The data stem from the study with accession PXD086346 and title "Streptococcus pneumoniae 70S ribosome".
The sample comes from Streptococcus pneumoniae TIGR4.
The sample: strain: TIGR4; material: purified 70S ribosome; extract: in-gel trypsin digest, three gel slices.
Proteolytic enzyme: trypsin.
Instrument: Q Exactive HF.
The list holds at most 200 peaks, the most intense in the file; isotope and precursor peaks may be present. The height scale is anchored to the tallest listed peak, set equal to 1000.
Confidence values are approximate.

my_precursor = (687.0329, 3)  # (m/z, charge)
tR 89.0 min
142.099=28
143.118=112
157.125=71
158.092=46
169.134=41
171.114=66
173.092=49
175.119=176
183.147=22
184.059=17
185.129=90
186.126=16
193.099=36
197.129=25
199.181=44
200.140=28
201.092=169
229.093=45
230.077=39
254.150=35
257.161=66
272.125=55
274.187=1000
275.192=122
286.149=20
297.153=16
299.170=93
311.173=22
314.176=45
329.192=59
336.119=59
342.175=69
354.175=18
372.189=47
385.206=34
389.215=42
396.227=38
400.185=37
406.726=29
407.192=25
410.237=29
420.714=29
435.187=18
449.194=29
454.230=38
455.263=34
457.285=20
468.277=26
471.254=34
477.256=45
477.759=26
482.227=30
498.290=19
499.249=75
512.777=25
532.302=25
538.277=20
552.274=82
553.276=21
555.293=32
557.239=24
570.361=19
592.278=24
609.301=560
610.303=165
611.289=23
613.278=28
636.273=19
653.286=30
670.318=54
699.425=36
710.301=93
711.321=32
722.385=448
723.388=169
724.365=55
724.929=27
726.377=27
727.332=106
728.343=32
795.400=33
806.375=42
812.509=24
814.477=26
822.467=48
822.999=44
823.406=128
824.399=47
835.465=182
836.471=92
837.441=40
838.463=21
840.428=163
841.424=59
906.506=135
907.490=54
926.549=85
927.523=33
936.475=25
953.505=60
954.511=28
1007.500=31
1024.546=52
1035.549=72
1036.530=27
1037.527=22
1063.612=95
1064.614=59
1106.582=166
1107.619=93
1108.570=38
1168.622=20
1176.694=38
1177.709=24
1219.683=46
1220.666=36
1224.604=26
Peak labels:
- 175.119: y1 +R
- 274.187: y2 +V
- 389.215: y3 +D
- 552.274: y4 +Y
- 609.301: y5 +G
- 722.385: y6 +I
- 835.465: y7 +I
- 906.506: y8 +A
- 1035.549: y9 +E
- 1106.582: y10 +A
- 1219.683: y11 +I
- 171.114: b2 +AV
- 400.185: b4 +DN
- 499.249: b5 +V
- 727.332: b7 +NN
- 840.428: b8 +I
- 953.505: b9 +I
- 1024.546: b10 +A
- 1224.604: b12 +EA
- 158.092: y1-NH3
- 257.161: y2-NH3
- 372.189: y3-NH3
- 592.278: y5-NH3
- 482.227: b5-NH3
- 710.301: b7-NH3
- 823.406: b8-NH3
- 936.475: b9-NH3
- 143.118: a2
- 471.254: a5
- 185.129: internal IA
- 229.093: internal NN
- 230.077: internal DN
- 272.125: internal AEA
- 336.119: internal GYD
- 342.175: internal NNI
- 385.206: internal IAEA
- 435.187: internal GYDV
- 455.263: internal NNII
- 275.192: y2 isotope
- 553.276: y4 isotope
- 610.303: y5 isotope
- 723.388: y6 isotope
- 836.471: y7 isotope
- 841.424: b8 isotope
- 954.511: b9 isotope
Leading candidate: AVDNVNNIIAEAIIGYDVR
Estimated probability: 99%
PTMs: none | Formula: C90H147N25O30 | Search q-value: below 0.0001 | Taxon: Streptococcus pneumoniae | Neutral mass: 2058.077 Da | Residues whose order the peaks leave open: A1-V2, D3-N4